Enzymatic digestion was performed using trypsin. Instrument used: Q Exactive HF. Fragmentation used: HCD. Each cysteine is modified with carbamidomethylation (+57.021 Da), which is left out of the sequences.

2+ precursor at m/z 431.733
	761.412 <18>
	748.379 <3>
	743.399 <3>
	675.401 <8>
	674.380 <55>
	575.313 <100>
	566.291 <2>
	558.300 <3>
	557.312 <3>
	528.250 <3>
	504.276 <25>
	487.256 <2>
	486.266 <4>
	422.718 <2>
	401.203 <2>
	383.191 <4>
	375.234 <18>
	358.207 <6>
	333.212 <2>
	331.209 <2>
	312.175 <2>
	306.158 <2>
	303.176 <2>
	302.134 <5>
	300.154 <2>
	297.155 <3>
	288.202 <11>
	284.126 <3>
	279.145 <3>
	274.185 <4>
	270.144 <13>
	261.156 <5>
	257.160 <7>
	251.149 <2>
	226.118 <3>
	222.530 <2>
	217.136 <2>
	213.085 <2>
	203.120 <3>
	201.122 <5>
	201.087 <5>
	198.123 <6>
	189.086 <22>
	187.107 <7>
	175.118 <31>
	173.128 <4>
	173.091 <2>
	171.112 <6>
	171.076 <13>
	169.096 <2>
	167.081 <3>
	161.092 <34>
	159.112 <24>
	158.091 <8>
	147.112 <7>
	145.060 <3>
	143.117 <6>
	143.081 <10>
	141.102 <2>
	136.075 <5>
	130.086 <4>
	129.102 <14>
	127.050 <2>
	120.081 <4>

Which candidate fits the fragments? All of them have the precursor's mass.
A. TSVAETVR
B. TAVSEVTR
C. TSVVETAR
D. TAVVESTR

A; TSVAETVR.

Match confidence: very strong, 99%
Assigned peaks: 143.117 int(VA-CO), 158.091 y1-NH3, 159.112 int(SV-CO), 161.092 a2, 169.096 int(SV-H2O), 171.076 b2-H2O, 171.112 int(VA), 173.091 int(AE-CO), 173.128 int(TV-CO), 175.118 y1, 187.107 int(SV), 189.086 b2, 201.087 int(AE), 201.122 int(TV), 257.160 y2-NH3, 270.144 b3-H2O, 274.185 y2, 300.154 int(VAE), 302.134 int(AET), 358.207 y3-NH3, 375.234 y3, 401.203 int(VAET), 486.266 y4-H2O, 504.276 y4, 575.313 y5, 674.380 y6, 743.399 y7-H2O, 761.412 y7